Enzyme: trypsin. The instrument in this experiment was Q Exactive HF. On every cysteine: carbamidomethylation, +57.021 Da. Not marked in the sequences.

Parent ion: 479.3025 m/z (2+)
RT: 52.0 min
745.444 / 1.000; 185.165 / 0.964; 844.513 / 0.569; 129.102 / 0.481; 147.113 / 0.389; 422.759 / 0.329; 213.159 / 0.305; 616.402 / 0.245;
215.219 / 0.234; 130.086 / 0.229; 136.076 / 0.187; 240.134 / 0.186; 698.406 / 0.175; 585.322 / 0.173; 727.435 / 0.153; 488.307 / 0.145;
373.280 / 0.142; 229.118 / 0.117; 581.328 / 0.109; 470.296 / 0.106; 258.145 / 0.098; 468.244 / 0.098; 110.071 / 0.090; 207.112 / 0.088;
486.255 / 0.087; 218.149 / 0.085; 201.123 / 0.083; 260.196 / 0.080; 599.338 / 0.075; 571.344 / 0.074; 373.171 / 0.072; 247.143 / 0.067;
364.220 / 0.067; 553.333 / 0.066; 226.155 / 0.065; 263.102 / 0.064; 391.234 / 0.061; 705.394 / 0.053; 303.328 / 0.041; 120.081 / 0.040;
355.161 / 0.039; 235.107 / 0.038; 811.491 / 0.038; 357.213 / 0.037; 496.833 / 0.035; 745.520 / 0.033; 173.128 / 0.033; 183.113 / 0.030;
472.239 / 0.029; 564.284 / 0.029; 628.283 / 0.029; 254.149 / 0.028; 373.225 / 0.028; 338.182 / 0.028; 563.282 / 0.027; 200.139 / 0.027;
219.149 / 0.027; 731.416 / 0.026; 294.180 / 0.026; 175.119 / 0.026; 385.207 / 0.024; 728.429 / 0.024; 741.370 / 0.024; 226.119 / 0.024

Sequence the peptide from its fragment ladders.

The 2+ precursor ion, m/z 479.3025, has neutral mass 956.590 Da.

y ions read from the C-terminal end; the starting point is water plus a proton (19.018):
y1 147.113: +128.095 = K
y2 260.196: +113.083 = L/I
y3 373.280: +113.084 = L/I
y4 488.307: +115.027 = D
y5 616.402: +128.095 = K
y6 745.444: +129.042 = E
y7 844.513: +99.069 = V
The gap from the last y ion to the whole peptide (MH+) is 113.08, which corresponds to L/I

Start at 1.007 (a proton) and follow the b series from the N-terminus:
b2 213.159: +212.152 = maybe L/I + V; order not shown
b4 470.296: +257.137 = maybe E + K, or R + T; order not shown
b5 585.322: +115.026 = D
b6 698.406: +113.084 = L/I
b7 811.491: +113.085 = L/I
Gap from the last b ion to MH+ - H2O: 128.10 = K

LVEKDLLK is the matched peptide, and its calculated mass is 956.591 Da. Telling L from I takes more than these masses.

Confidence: 0.99
Annotated peaks:
* 129.102 = y1-H2O
* 130.086 = y1-NH3
* 147.113 = y1
* 185.165 = a2
* 201.123 = VE-CO internal
* 213.159 = b2
* 229.118 = VE internal
* 240.134 = EK-H2O internal
* 258.145 = EK internal
* 260.196 = y2
* 355.161 = EKD-H2O internal
* 357.213 = VEK internal
* 364.220 = y6-H2O^2
* 373.171 = EKD internal
* 373.225 = y6^2
* 373.280 = y3
* 422.759 = y7^2
* 470.296 = b4
* 472.239 = VEKD internal
* 486.255 = EKDL internal
* 488.307 = y4
* 585.322 = b5
* 616.402 = y5
* 698.406 = b6
* 727.435 = y6-H2O
* 745.444 = y6
* 811.491 = b7
* 844.513 = y7